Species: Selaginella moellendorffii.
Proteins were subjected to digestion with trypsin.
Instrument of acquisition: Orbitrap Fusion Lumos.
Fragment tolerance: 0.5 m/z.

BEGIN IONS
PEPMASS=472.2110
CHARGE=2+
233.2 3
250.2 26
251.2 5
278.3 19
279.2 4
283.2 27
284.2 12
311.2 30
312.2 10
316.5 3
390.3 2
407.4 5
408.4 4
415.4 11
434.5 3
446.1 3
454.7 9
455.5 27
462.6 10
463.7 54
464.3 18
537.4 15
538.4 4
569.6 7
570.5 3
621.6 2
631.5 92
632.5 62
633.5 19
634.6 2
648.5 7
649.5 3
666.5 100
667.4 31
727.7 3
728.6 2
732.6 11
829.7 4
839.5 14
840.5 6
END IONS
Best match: NYEENFK
P(correct): 0.98
Chemical formula: C42H58N10O15
Intensity explained: 41%
Observed mass: 942.407 Da
Matched peaks: 666.5 = y5 | 463.7 = p-H2O(2+) | 667.4 = y5 isotope | 250.2 = a2 | 278.3 = b2 | 537.4 = y4 | 415.4 = y6(2+) | 648.5 = y5-H2O | 407.4 = b3 | 538.4 = y4 isotope | 829.7 = y6